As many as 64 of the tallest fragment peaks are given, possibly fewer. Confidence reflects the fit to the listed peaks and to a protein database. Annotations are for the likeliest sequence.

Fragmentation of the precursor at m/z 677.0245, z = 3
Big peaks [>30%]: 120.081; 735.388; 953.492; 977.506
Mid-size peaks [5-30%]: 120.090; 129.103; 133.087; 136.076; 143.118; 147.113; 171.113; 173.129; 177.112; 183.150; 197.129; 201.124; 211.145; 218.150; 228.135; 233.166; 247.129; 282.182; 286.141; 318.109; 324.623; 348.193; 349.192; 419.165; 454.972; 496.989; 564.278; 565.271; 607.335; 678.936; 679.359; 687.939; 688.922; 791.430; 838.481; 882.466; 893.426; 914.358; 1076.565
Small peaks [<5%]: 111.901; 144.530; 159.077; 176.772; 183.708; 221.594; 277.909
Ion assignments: y1 +K = 147.113, y2 +A = 218.150, y3 +M = 349.192, y5 +TD = 565.271, y7 +II = 791.430, y9 +GE = 977.506, y10 +V = 1076.565, b5 = 607.335, b6 +Q = 735.388, b7 +F = 882.466, b8 +A = 953.492, y1-H2O = 129.103, y2-NH3 = 201.124, internal AV-CO = 143.118, internal AV = 171.113, internal AVG = 228.135, internal VGE = 286.141, immonium F = 120.081
Best match: RHLAEQFAVGEIITDMAK - secure, 99%
Calculated monoisotopic mass: 2028.0462 Da | Precursor mass error: +2.7 ppm | Explained intensity: 59% | Backbone bonds with an ion: 10 of 17

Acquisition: The sample was prepared from Homo sapiens. Experimental condition: strain: HEK293T; material: cells; method: Q Exactive, data-dependent MS/MS. Proteins were subjected to digestion with trypsin. Fragmented by HCD.